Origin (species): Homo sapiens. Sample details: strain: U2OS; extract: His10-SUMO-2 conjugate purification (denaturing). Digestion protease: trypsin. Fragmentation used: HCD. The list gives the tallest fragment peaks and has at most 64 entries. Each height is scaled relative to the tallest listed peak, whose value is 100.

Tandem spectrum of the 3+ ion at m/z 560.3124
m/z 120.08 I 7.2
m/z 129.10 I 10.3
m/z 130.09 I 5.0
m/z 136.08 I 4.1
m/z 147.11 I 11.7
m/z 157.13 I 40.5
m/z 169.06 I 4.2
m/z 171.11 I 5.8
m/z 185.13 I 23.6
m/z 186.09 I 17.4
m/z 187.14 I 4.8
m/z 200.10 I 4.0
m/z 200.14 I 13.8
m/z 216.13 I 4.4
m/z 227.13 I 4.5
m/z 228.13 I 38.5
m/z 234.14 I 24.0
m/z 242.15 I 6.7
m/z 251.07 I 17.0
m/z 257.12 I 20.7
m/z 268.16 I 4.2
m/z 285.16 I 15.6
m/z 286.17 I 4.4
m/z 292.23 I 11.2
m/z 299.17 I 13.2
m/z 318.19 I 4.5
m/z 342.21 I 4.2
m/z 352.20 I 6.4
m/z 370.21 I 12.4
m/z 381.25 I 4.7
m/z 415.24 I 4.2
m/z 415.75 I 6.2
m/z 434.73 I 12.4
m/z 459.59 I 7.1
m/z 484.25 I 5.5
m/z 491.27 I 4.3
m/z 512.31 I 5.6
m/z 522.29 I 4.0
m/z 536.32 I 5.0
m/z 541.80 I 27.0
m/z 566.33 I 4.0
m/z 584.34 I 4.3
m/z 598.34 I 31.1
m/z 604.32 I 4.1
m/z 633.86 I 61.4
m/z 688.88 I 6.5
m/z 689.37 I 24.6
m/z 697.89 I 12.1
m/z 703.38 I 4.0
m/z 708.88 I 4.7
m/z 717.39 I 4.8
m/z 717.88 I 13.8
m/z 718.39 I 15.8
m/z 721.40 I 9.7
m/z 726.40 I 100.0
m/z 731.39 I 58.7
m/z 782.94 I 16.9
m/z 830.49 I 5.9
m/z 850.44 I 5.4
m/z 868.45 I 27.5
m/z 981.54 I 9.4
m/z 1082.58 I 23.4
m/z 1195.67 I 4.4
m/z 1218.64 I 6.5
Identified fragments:
y1-18: 129.10
y1-17: 130.09
y1: 147.11
internal AI-28: 157.13
internal LG: 171.11
internal AI: 185.13
internal GQ: 186.09
internal QA: 200.10
a2: 200.14
y2-18: 216.13
b2: 228.13
y2: 234.14
internal GQA: 257.12
internal AIT-18: 268.16
b3: 285.16
internal AIT: 286.17
internal LGQ: 299.17
internal TLH: 352.20
internal LGQA: 370.21
y8(2+): 434.73
b5: 484.25
y9(2+): 491.27
y15(3+): 522.29
y10(2+): 541.80
y11(2+): 598.34
y12(2+): 633.86
y13-18(2+): 688.88
y13-17(2+): 689.37
y13(2+): 697.89
y14-18(2+): 717.39
y14-17(2+): 717.88
y14-17(2+) 13C: 718.39
y14(2+): 726.40
y7: 731.39
y15(2+): 782.94
y8-18: 850.44
y8: 868.45
y9: 981.54
y10: 1082.58
y11: 1195.67
Proposed peptide: (+43.01)-ALGQAITLHPESAISK [highly likely]
Mods: carbamylation on the N-terminus; Calculated mass: 1677.9050 Da; Mass error: +6.2 ppm; Backbone bonds with an ion: 11 of 15; Protein match: Transcription cofactor vestigial-like protein 3 (VGLL3, A8MV65); Observed mass: 1677.915 Da